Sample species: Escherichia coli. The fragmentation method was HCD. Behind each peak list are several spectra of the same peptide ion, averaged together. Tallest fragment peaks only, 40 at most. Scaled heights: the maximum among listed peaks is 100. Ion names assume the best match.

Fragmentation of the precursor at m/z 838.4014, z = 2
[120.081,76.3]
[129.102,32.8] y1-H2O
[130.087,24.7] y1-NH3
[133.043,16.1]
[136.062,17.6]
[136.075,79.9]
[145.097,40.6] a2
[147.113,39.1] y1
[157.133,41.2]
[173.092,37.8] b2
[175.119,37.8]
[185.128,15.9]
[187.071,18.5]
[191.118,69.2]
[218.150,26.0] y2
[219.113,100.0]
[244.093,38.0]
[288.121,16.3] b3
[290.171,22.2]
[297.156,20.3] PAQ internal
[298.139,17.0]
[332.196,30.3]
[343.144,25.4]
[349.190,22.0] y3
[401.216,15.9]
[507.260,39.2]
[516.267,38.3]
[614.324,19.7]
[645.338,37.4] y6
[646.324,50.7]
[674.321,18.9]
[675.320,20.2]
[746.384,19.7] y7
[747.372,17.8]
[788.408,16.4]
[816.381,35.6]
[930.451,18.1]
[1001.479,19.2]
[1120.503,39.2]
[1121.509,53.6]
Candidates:
* TADQ[Deamidated]GTNIQTPAQMAK	30%
* TADQGTNIQ[Deamidated]TPAQMAK	20%
* TADQGTN[Deamidated]IQTPAQMAK	20%
* TADQGTNIQTPAQ[Deamidated]MAK	20%
Source protein: Fumarate reductase iron-sulfur subunit (frdB, P0AC47)
Organism: Escherichia coli